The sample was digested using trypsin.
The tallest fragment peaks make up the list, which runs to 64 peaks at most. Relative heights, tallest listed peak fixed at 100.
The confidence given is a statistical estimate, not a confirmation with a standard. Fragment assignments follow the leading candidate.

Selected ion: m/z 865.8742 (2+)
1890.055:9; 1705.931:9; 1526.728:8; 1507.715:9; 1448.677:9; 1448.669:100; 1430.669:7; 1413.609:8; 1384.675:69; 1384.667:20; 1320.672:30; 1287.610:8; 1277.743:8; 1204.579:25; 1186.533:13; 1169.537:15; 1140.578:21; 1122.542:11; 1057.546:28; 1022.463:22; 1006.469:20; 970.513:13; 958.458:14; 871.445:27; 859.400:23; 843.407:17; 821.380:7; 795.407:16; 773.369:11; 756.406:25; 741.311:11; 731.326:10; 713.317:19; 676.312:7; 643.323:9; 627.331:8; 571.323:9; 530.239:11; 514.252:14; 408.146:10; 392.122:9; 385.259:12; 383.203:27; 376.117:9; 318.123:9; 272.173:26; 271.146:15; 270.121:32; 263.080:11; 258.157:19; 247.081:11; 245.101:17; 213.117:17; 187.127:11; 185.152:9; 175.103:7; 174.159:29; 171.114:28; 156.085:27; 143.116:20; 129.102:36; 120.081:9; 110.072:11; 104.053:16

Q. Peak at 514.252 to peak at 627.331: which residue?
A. For a gap of 113.079, the match is leucine or isoleucine (L/I), with residue mass 113.084.

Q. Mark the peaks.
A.
270.121 → y3
383.203 → y4
514.252 → y5
627.331 → y6
843.407 → y8
1006.469 → y9
1169.537 → y10
1413.609 → y12
171.114 → b2
143.116 → a2
104.053 → imm(M)
110.072 → imm(H)

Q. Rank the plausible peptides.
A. VAM(ox)DEYYSELMLGGH
Probability: 0.99

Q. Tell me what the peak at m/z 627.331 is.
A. The ion at m/z 627.331 is y6, corresponding to the last 6 residues (LMLGGH), charge 1+.

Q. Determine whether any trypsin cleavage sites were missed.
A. Count: 0.